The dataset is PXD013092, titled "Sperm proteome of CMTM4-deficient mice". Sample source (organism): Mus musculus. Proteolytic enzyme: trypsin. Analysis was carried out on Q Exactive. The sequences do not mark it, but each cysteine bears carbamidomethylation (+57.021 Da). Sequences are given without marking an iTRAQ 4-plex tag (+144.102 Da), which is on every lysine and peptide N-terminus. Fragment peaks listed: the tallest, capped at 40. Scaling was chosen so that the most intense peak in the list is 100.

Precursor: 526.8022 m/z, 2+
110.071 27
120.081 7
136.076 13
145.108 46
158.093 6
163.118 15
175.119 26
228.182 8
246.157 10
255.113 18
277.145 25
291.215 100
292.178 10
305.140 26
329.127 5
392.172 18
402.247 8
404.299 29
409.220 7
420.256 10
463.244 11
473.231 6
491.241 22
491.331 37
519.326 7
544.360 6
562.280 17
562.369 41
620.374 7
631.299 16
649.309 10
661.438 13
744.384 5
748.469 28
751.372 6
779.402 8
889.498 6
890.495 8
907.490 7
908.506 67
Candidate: CSVASIK
How sure: 99%
Formula: C39[13C]6H81N11[15N]2O13S; Mass error: -3.9 ppm; Cleavages seen: 6 of 6; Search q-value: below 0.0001; Source protein: Eukaryotic translation initiation factor 2 subunit 2 (Eif2s2, Q99L45); Precursor neutral mass: 1051.590 Da
Matched peaks:
y1 291.215
y2 404.299
y3 491.331
y4 562.369
y5 661.438
y6 748.469
b1 305.140
b2 392.172
b3 491.241
b4 562.280
b5 649.309
y4-18 544.360
b3-18 473.231
b5-18 631.299
b6-18 744.384
a1 277.145
a3 463.244
intact tag 145.108